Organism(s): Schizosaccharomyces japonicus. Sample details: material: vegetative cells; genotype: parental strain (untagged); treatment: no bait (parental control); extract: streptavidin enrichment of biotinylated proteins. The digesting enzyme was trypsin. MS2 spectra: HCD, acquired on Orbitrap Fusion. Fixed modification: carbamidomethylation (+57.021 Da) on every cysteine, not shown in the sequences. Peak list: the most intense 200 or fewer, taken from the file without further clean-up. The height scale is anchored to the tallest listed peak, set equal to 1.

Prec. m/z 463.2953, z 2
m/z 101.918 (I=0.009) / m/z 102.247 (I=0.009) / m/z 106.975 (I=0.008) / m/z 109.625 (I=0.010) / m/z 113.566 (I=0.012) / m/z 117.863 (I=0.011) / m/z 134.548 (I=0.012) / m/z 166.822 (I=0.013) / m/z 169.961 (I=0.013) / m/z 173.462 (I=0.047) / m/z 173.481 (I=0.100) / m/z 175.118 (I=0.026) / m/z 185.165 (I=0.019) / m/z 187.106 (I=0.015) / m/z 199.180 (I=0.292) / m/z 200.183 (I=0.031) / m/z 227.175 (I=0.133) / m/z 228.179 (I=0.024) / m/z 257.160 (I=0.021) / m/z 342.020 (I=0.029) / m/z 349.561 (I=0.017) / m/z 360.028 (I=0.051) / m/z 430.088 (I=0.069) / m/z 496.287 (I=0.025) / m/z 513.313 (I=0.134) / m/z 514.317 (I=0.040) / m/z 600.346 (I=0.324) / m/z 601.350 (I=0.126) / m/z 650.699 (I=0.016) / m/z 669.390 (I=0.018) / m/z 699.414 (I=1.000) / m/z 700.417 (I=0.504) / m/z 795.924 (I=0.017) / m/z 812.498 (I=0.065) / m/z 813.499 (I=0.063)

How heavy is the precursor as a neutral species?
Computed: 924.576 Da. Method: (m/z − 1.00728) × 2.

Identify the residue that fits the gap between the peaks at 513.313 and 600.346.
That is a gap of 87.033, so it matches serine (S) (residue mass 87.032).

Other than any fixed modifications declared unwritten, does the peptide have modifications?
None to report.

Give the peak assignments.
- y1+ +R, 175.12
- y4+ +PLQ, 513.31
- y4++, 257.16
- y5+ +S, 600.35
- y6+ +V, 699.41
- y7+ +I, 812.50
- b2+ +II, 227.18
- y4-NH3+, 496.29
- a2+, 199.18
- int. VS, 187.11
- a2+ M+1, 200.18
- b2+ M+1, 228.18
- y4+ M+1, 514.32
- y5+ M+1, 601.35
- y6+ M+1, 700.42
- y7+ M+1, 813.50

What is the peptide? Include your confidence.
IIVSPLQR, 0.99